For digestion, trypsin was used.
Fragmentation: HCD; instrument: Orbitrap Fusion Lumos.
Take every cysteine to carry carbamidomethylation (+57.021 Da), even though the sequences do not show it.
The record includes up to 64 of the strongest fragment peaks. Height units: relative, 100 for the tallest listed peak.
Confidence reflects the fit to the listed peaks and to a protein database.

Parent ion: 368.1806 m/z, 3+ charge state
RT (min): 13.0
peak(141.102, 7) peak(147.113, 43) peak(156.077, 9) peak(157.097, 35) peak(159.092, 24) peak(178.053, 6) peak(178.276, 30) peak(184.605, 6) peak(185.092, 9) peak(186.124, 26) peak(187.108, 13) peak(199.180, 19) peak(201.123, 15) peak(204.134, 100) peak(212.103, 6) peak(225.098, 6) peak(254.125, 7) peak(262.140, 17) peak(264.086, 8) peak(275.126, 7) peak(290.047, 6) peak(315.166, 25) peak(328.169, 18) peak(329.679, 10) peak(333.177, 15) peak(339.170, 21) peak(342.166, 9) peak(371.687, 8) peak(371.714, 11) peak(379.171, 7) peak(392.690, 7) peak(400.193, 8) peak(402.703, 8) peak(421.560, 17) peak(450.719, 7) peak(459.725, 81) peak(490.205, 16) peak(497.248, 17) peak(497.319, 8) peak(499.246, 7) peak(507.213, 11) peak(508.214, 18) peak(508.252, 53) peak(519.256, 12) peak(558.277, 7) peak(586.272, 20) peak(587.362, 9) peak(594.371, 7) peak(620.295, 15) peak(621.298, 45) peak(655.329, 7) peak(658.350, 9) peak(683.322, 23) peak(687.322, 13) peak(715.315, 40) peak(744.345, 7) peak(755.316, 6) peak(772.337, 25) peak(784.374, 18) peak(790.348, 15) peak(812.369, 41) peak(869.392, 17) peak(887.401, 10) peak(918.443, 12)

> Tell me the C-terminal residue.
Lysine, K.

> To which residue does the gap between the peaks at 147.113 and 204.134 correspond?
Between the peaks lies a gap of 57.021, matching glycine (G), for which the residue mass is 57.021.

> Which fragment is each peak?
147.11 [y1], 157.10 [a2], 159.09 [imm(W)], 185.09 [b2], 186.12 [y2-H2O], 187.11 [y2-NH3], 204.13 [y2], 315.17 [y3-H2O], 333.18 [y3], 339.17 [y8+++], 400.19 [internal NRE], 402.70 [y6++], 450.72 [y7-H2O++], 459.73 [y7++], 497.25 [internal PNRE], 499.25 [y8-H2O++], 508.25 [y8++], 519.26 [y4], 586.27 [internal NREW], 683.32 [internal PNREW], 812.37 [internal PNREWE], 918.44 [y7]

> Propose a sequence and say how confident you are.
SPNREWEGK [confident]